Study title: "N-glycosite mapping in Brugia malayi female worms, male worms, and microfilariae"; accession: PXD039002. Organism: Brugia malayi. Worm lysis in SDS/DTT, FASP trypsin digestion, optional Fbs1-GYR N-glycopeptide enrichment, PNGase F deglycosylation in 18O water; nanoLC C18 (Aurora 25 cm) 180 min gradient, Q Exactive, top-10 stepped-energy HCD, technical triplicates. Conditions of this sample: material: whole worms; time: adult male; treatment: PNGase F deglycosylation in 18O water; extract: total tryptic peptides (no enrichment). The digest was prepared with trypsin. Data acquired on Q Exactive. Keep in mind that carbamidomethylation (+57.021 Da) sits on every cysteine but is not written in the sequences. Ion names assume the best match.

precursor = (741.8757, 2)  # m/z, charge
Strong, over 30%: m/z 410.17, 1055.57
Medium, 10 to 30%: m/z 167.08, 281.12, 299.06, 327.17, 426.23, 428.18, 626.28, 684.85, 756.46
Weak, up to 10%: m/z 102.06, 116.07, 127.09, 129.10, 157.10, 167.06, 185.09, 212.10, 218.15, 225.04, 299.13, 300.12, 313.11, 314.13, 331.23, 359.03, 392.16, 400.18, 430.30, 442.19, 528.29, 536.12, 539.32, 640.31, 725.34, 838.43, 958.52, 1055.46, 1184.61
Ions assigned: 1055.57 -> y11, 410.17 -> b5-H2O, 428.18 -> b5, 756.46 -> y8, 684.85 -> y14(2+), 327.17 -> internal PSAA, 167.08 -> internal PS-H2O, 281.12 -> b4-H2O, 426.23 -> internal PSAAV, 212.10 -> b3, 300.12 -> internal PSD, 185.09 -> internal PS, 157.10 -> internal PS-CO, 958.52 -> y10, 331.23 -> y3, 299.13 -> b4, 1184.61 -> y12, 314.13 -> internal PSE, 528.29 -> y11(2+), 539.32 -> internal PSAAVI, 129.10 -> y1-H2O, 218.15 -> y2, 400.18 -> a5, 102.06 -> immonium E, 430.30 -> y4
Plausible peptides:
- GGPSEPSDPSAAVIAK (99%)
Calculated mass: 1481.7362 Da | Explained intensity: 78% | Protein match: non-specific serine/threonine protein kinase (bma-unc-22, A0A0K0JSP5) | Position in protein: 2553-2568 | Species: Brugia malayi | Order not shown by the fragments: S7-D8, P9-A12, A15-K16